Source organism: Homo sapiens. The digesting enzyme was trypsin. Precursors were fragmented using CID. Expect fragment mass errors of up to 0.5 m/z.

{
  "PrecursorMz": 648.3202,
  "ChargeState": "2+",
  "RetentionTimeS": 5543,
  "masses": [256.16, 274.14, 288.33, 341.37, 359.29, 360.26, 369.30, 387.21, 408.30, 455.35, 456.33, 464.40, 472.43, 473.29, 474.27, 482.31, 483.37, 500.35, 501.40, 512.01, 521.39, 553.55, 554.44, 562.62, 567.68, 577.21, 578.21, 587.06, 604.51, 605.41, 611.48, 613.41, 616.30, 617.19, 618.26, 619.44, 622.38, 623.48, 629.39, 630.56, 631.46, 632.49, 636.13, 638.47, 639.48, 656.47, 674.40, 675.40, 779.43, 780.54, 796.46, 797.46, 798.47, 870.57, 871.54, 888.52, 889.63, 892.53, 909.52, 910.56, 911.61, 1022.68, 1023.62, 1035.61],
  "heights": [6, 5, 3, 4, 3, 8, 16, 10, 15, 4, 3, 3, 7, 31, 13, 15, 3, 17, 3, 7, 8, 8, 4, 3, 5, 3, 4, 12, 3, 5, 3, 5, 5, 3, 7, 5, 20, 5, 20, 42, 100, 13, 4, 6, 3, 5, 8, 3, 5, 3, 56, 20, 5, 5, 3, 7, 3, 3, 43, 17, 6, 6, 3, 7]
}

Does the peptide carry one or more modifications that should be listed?
Yes: propionamide on C6 and oxidation on M9.

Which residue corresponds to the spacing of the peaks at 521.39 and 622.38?
Subtraction gives 100.99, which matches the residue mass of threonine (T) (101.05).

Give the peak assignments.
408.30 y3 +M[+15.9949]NK; 521.39 y4 +L; 622.38 y5 +T; 796.46 y6 +C[+71.0371]; 909.52 y7 +L; 455.35 y7++; 1022.68 y8 +I; 274.14 b3 +DGT; 387.21 b4 +I; 500.35 b5 +L; 674.40 b6 +C[+71.0371]; 888.52 b8 +TL; 1035.61 b9 +M[+15.9949]; 605.41 y5-NH3; 779.43 y6-NH3; 892.53 y7-NH3; 553.55 y9-H2O++; 256.16 b3-H2O; 369.30 b4-H2O; 482.31 b5-H2O; 656.47 b6-H2O; 870.57 b8-H2O; 359.29 a4; 483.37 b5-H2O isotope; 501.40 b5 isotope; 623.48 y5 isotope; 675.40 b6 isotope; 780.54 y6-NH3 isotope; 797.46 y6 isotope; 871.54 b8-H2O isotope; 889.63 b8 isotope; 910.56 y7 isotope; 1023.62 y8 isotope

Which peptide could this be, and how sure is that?
#1 DGTILC[+71.0371]TLM[+15.9949]NK, probable

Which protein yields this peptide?
Calponin-2 (CNN2, Q99439), residues 56 to 66.

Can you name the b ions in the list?
b3, b4, b5, b6, b8 and b9.

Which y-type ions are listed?
y3, y4, y5, y6, y7 and y8.

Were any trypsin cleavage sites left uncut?
Zero missed sites.